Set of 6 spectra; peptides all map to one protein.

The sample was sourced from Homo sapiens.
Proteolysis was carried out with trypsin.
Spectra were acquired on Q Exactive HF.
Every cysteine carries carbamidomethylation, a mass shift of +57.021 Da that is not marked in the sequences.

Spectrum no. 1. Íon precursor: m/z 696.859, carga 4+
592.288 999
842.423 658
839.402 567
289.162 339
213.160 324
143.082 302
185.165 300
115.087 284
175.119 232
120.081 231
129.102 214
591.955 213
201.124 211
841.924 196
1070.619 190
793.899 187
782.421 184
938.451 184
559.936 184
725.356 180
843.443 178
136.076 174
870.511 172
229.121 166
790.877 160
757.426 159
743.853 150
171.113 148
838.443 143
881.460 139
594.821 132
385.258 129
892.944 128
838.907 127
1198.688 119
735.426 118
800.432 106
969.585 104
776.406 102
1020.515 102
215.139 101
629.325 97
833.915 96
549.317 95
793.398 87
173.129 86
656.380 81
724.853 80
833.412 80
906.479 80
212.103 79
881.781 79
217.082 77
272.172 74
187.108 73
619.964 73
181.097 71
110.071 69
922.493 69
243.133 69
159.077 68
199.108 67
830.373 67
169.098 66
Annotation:
ion	m/z
a2	115.087
b2	143.082
y1	175.119
y2	272.172
y3	385.258
y5	629.325
y11^2	656.380
y13^2	735.426
y6	757.426
y22^3	776.406
y24^3	838.443
y15^2	843.443
y7	870.511
y25^3	881.460
y17^2	922.493
y8	969.585
y9	1070.619
y10	1198.688
Suggested sequence: AAEDAANRAASASESALQTVIKEDLPR
Est. probability: 99%

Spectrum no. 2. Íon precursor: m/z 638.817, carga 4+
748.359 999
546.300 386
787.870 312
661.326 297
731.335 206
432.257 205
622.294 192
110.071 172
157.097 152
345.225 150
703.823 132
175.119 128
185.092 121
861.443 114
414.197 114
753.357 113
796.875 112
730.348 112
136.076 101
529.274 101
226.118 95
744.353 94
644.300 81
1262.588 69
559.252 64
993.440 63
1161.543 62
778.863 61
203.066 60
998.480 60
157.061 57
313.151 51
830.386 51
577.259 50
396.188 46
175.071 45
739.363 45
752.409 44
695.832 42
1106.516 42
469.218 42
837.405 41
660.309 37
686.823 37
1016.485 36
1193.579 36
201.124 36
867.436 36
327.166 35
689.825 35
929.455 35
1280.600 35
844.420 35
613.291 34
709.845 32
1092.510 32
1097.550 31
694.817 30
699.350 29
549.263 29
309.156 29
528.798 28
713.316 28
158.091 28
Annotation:
ion	m/z
imm. H	110.071
imm. Y	136.076
a2	157.097
y1-17	158.091
int SD-28	175.071
y1	175.119
b2	185.092
int IS	201.124
int SD	203.066
int PQ	226.118
int PQT-18	309.156
b3	313.151
int PQT	327.166
y3	345.225
b4-18	396.188
b4	414.197
y4	432.257
y5-17	529.274
y5	546.300
a5	549.263
b5-18	559.252
b5	577.259
b11-18^2	613.291
b11^2	622.294
y6-17	644.300
y6	661.326
b12-18^2	694.817
b12^2	703.823
y7-18	730.348
y7-17	731.335
b13-18^2	744.353
y7	748.359
b13^2	753.357
b14-18^2	787.870
b14^2	796.875
b15-18^2	837.405
y8-17	844.420
y8	861.443
b9	993.440
b10	1106.516
Suggested sequence: SPQTYMDGLLHYVSVISDNSGLR
Est. probability: 99%

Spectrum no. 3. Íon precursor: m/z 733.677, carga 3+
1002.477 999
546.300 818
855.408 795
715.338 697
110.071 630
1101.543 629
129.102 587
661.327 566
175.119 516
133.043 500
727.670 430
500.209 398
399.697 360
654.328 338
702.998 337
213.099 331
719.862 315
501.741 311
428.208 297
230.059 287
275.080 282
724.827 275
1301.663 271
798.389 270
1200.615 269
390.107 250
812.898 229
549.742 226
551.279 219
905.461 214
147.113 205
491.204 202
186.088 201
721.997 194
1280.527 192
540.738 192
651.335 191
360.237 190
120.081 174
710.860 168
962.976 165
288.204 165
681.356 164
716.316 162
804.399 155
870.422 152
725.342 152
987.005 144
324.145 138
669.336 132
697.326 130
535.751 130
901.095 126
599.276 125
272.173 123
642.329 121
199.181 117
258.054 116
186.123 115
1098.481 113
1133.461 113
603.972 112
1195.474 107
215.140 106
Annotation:
ion	m/z
imm. H	110.071
imm. F	120.081
a1	133.043
y1	175.119
int GK	186.123
b2-17	258.054
b2	275.080
int WH	324.145
y3	360.237
b3	390.107
y7^2	399.697
y8^2	428.208
b8-18^2	491.204
b8^2	500.209
y9^2	501.741
b9-18^2	540.738
y5	546.300
b9^2	549.742
y10^2	551.279
b10^2	599.276
y12-18^2	642.329
y12^2	651.335
y6	661.327
y13-18^2	710.860
y13^2	719.862
parent-18^3	727.670
y7	798.389
y14^2	812.898
y8	855.408
y16^2	905.461
y17^2	962.976
y9	1002.477
b9	1098.481
y10	1101.543
y11	1200.615
y12	1301.663
Suggested sequence: CNDGKWHTVVFGHDGEKGR
Est. probability: 99%

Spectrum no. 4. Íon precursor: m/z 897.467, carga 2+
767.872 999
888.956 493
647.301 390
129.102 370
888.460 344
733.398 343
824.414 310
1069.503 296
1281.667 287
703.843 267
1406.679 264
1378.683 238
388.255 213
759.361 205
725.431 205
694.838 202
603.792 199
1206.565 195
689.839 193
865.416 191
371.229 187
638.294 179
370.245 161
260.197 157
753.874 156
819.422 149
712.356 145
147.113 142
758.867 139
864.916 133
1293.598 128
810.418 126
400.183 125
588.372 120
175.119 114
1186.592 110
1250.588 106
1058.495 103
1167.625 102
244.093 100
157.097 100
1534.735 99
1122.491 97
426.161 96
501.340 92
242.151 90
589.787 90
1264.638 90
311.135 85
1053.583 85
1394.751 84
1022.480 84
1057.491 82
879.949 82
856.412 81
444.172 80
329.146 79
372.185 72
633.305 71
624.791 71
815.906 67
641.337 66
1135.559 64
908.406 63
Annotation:
ion	m/z
a2	129.102
y1	147.113
b2	157.097
int IQ	242.151
int GDA	244.093
y2	260.197
b4-18	311.135
b4	329.146
y3-18	370.245
y3-17	371.229
a5	372.185
y3	388.255
b5	400.183
y4	501.340
y5	588.372
b13-18^2	638.294
y11^2	641.337
b13^2	647.301
b14-18^2	694.838
b14^2	703.843
y6	725.431
y13^2	733.398
b15-18^2	758.867
b15-17^2	759.361
b15^2	767.872
y15-18^2	810.418
b16-17^2	815.906
y15^2	819.422
b16^2	824.414
parent-18^2	888.460
parent-17^2	888.956
y9	1053.583
b11	1069.503
y10	1167.625
b12	1206.565
y11-17	1264.638
y11	1281.667
b13	1293.598
a14	1378.683
y12	1394.751
b14	1406.679
b15	1534.735
Suggested sequence: GVGDAINNGRDHSIQIK
Est. probability: 99%

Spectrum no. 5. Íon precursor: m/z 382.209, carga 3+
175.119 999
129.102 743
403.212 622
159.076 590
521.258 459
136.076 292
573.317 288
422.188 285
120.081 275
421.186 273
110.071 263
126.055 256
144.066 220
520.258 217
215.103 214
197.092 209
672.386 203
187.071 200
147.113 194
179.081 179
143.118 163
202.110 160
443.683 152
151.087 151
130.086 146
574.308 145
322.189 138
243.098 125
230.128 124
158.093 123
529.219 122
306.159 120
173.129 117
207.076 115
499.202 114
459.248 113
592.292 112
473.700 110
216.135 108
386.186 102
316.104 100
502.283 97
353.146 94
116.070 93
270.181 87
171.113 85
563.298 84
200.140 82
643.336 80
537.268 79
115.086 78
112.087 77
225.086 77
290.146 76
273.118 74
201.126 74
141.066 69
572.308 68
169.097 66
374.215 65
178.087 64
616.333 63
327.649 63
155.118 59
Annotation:
ion	m/z
imm. R-17	112.087
y1-17	158.093
a2	159.076
y1	175.119
b2	187.071
y3^2	202.110
int VAV	270.181
y2	306.159
y3-17	386.186
y3	403.212
y4	502.283
b6	572.308
y5	573.317
b7	643.336
y6	672.386
Suggested sequence: DAASKVAVPMR
Est. probability: 99%

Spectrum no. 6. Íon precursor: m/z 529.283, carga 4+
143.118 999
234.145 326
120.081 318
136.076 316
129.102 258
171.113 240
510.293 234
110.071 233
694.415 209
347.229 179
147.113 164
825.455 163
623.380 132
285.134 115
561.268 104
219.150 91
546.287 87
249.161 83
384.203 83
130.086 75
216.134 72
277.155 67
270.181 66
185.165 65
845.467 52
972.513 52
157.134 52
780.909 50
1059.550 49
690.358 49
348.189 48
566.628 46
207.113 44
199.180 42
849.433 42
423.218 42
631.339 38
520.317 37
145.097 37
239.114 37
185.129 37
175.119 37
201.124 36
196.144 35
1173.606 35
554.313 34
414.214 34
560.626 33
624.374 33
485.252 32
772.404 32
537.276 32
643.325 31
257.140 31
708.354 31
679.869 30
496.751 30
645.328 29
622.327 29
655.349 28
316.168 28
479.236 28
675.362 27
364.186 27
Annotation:
ion	m/z
imm. H	110.071
imm. F	120.081
y1-18	129.102
y1-17	130.086
imm. Y	136.076
a2	143.118
y1	147.113
int AL-28	157.134
b2	171.113
int AL	185.129
int LS	201.124
y2-18	216.134
y2	234.145
int HT	239.114
int LY-28	249.161
int FH-28	257.140
b3	270.181
int LY	277.155
int FH	285.134
int MAL	316.168
y3	347.229
int YLS	364.186
int VFH	384.203
int VFHT	485.252
y4	510.293
b5	554.313
y15^3	566.628
y5	623.380
b12^2	645.328
b6	655.349
y6	694.415
y14-17^2	772.404
y14^2	780.909
y7	825.455
y15^2	849.433
y8	972.513
y9	1059.550
y10	1173.606
Suggested sequence: GLVFHTGTKNSFMALYLSK
Est. probability: 99%

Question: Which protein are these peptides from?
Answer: Laminin subunit alpha-3 (LAMA3, Q16787).